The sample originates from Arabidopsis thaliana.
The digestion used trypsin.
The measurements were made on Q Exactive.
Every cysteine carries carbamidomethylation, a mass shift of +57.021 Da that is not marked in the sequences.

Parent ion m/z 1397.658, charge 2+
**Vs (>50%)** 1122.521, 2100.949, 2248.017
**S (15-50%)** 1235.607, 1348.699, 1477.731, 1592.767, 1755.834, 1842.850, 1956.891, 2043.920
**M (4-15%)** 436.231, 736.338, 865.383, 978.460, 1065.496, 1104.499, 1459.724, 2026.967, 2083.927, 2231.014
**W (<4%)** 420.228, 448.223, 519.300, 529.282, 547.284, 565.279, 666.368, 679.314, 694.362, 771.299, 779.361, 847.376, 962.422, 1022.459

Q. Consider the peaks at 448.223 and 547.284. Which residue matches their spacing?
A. Measured gap 99.061 versus residue mass 99.068: a match to valine (V).

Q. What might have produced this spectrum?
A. FVGSGVFGSNSYDELIGSLEGNEGFGR
Estimated confidence: 99%

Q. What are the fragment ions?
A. 420.23 a5 | 436.23 y4 | 448.22 b5 | 529.28 b6-18 | 547.28 b6 | 565.28 y5 | 679.31 y6 | 694.36 b7 | 736.34 y7 | 847.38 y8-18 | 865.38 y8 | 978.46 y9 | 1022.46 y19^2 | 1065.50 y10 | 1104.50 y11-18 | 1122.52 y11 | 1235.61 y12 | 1348.70 y13 | 1459.72 y14-18 | 1477.73 y14 | 1592.77 y15 | 1755.83 y16 | 1842.85 y17 | 1956.89 y18 | 2043.92 y19 | 2083.93 y20-17 | 2100.95 y20 | 2231.01 y21-17 | 2248.02 y21

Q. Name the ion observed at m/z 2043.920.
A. The ion at m/z 2043.920 is y19, corresponding to the last 19 residues (SNSYDELIGSLEGNEGFGR), charge 1+.

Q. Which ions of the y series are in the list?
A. y4, y5, y6, y7, y8, y9, y10, y11, y12, y13, y14, y15, y16, y17, y18, y19, y20 and y21.